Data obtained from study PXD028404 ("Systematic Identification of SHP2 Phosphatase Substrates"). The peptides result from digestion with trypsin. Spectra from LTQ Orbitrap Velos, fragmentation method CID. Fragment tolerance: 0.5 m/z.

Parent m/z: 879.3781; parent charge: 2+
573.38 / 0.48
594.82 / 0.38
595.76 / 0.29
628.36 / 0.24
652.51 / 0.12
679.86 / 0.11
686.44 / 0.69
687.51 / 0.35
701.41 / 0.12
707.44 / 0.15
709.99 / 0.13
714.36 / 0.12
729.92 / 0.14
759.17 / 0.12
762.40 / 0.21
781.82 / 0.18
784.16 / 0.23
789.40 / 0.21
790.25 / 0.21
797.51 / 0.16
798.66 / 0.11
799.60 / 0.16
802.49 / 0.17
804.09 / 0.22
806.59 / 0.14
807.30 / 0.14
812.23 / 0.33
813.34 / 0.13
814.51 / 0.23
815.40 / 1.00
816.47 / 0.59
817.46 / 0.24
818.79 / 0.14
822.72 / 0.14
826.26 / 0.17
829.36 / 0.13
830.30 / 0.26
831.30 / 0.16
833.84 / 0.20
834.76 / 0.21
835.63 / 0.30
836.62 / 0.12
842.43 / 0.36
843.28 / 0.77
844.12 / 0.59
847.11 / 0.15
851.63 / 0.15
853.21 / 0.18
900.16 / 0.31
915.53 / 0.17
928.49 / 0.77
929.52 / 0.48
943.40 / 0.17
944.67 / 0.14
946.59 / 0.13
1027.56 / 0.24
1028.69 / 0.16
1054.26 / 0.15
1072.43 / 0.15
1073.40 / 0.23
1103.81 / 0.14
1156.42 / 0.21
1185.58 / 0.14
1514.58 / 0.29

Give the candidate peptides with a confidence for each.
AGDDY(+79.97)EVLELDDVPK
Est. probability: 0.99

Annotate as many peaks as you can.
573.38 y5 | 686.44 y6 | 815.40 y7 | 928.49 y8 | 1027.56 y9 | 830.30 b7 | 943.40 b8 | 1072.43 b9 | 1185.58 b10 | 812.23 b7-18 | 1514.58 b13 or y12 | 687.51 y6+i | 813.34 b7-18+i | 816.47 y7+i | 831.30 b7+i | 929.52 y8+i | 1028.69 y9+i

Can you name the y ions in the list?
y5, y6, y7, y8 and y9.